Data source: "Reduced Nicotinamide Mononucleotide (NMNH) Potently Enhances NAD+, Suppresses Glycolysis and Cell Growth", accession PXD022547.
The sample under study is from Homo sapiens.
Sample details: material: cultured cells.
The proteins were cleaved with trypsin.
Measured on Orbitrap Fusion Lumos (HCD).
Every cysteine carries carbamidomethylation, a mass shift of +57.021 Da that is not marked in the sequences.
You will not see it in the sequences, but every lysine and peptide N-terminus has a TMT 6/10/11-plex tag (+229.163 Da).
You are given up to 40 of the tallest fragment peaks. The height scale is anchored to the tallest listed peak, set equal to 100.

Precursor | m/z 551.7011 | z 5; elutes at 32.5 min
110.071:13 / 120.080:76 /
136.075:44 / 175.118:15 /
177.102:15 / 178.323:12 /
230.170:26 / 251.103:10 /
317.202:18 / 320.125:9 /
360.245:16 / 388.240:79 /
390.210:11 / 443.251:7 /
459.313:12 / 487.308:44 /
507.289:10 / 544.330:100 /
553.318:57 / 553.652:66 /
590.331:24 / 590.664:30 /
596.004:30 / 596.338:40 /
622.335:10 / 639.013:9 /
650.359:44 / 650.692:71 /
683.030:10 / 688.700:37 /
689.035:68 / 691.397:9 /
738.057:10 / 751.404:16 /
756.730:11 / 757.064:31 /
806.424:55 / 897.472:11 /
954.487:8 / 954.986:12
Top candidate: SAVGFDYQGKTEKHESQR, probability 0.99
PTMs: only the fixed ones
Chemical formula: C112[13C]12H195N30[15N]3O37
Calculated monoisotopic mass: 2753.4705 Da
Precursor mass error: -0.5 ppm
Share of listed intensity explained: 83%
Backbone bonds with an ion: 12 of 17
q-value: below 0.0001
Source protein: Src substrate cortactin (CTTN, Q14247)
Neutral mass: 2753.469 Da
Ions assigned: {"b4+": 544.330, "b2+": 388.240, "immonium F": 120.080, "y12+++ iso1": 650.692, "y13+++ iso1": 689.035, "y10+++ iso1": 553.652, "y10+++": 553.318, "b6+": 806.424, "immonium Y": 136.075, "y12+++": 650.359, "b3+": 487.308, "y11+++ iso1": 596.338, "y13+++": 688.700, "y11+++": 596.004, "intact tag": 230.170, "b1+": 317.202, "a2+": 360.245, "y1+": 175.118, "immonium H": 110.071, "a3+": 459.313, "y15+++": 756.730, "y3+": 390.210, "y6++": 507.289, "y8++": 622.335, "b5+": 691.397, "internal GFD": 320.125}